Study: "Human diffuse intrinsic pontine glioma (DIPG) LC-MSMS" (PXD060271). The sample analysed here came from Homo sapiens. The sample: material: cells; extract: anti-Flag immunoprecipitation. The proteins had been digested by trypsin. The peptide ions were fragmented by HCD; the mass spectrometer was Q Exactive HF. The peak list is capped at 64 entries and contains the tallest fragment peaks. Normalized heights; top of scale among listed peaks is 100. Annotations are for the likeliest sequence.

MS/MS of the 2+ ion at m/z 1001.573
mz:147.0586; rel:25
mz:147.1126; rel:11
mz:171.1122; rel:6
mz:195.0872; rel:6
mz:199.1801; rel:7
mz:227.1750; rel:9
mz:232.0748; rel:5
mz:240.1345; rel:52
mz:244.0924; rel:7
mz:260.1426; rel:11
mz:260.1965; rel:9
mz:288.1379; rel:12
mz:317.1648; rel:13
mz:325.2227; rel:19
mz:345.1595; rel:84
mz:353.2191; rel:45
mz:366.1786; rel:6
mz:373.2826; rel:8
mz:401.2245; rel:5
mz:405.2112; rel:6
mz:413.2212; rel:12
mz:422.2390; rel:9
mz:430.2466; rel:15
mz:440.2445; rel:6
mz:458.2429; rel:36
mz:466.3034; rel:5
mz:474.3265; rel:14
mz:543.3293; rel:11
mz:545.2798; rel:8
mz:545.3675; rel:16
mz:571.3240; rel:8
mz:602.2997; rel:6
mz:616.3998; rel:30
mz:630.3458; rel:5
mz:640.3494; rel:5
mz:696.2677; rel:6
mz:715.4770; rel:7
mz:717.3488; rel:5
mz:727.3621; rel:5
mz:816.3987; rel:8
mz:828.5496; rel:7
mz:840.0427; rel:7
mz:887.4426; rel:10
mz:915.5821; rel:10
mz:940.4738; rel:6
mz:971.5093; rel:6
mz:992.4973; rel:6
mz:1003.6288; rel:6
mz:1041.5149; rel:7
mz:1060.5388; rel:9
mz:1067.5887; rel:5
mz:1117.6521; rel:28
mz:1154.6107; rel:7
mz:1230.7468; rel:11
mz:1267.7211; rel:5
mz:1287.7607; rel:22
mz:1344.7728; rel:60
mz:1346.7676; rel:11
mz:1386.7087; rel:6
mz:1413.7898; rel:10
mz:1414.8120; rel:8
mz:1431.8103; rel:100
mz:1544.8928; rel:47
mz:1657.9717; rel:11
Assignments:
m/z 147.1126: y1
m/z 260.1965: y2
m/z 373.2826: y3
m/z 474.3265: y4
m/z 545.3675: y5
m/z 616.3998: y6
m/z 715.4770: y7
m/z 828.5496: y8
m/z 915.5821: y9
m/z 1117.6521: y11
m/z 1230.7468: y12
m/z 1287.7607: y13
m/z 1344.7728: y14
m/z 1431.8103: y15
m/z 1544.8928: y16
m/z 1657.9717: y17
m/z 171.1122: b2
m/z 345.1595: b3
m/z 458.2429: b4
m/z 571.3240: b5
m/z 1386.7087: b14
m/z 1413.7898: y15-H2O
m/z 640.3494: b6-H2O
m/z 317.1648: a3
m/z 430.2466: a4
m/z 543.3293: a5
m/z 199.1801: int(LL-CO)
m/z 227.1750: int(LL)
m/z 232.0748: int(GC[+71.0371])
m/z 260.1426: int(C[+71.0371]L-CO)
m/z 288.1379: int(C[+71.0371]L)
m/z 401.2245: int(C[+71.0371]LL)
Ranking:
#1 IGC[+71.0371]LLSGGLDSSLVAATLLK (confidence 90%)
Modified residues: propionamide on C3; Formula: C88H156N22O28S; Calculated monoisotopic mass: 2001.1180 Da; Explained intensity: 65%; Bonds covered: 17 of 19; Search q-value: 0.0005; Source protein: Asparagine synthetase [glutamine-hydrolyzing] (ASNS, P08243); Organism: Homo sapiens; Observed mass: 2001.131 Da; Residues whose order the peaks leave open: I1-G2, D10-S11